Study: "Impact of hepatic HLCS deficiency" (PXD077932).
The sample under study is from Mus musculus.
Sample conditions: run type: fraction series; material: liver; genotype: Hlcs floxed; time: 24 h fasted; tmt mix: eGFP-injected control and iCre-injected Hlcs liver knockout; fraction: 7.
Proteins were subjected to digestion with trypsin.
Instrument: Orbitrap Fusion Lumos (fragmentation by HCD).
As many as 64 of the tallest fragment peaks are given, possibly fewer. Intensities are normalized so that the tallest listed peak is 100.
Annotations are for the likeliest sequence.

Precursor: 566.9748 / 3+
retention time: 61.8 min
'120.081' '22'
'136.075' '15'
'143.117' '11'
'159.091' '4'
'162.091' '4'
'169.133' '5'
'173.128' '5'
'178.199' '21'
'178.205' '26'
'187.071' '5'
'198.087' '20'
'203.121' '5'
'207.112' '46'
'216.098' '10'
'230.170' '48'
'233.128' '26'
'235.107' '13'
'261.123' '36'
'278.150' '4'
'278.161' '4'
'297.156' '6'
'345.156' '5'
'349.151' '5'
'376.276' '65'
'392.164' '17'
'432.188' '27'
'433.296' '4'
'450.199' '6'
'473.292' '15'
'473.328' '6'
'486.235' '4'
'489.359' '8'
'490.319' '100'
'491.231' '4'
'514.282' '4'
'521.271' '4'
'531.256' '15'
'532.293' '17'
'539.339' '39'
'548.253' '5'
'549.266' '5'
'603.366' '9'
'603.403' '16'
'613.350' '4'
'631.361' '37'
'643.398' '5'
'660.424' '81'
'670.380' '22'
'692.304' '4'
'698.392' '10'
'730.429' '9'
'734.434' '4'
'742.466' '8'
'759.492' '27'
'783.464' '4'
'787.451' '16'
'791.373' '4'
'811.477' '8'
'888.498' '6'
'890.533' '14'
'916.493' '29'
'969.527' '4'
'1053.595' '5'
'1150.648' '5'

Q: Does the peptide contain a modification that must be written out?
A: Yes, report a TMT 6/10/11-plex tag on K13.

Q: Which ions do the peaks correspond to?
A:
mz,ion
120.081,imm F
136.075,imm Y
198.087,internal NT-H2O
207.112,a(2)
216.098,internal NT
230.170,intact tag
233.128,internal PY-CO
235.107,b(2)
261.123,internal PY
349.151,b(3)
376.276,y(1)
392.164,internal PYM
432.188,b(4)-H2O
450.199,b(4)
473.292,y(2)-NH3
490.319,y(2)
491.231,internal VPYM
521.271,a(5)
531.256,b(5)-H2O
548.253,internal PYMVG
549.266,b(5)
603.403,y(3)
643.398,y(4)-NH3
660.424,y(4)
742.466,y(5)-NH3
759.492,y(5)
791.373,b(7)-H2O
890.533,y(6)
1053.595,y(7)
1150.648,y(8)

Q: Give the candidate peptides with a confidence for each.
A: {"SFNTVPYMVGINK[TMT6plex]": 0.99}

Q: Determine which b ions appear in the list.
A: b2, b3, b4 and b5.

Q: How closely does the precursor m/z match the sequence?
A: The calculated m/z comes out at 566.9744, for an error of +0.7 ppm.

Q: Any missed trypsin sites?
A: None were missed.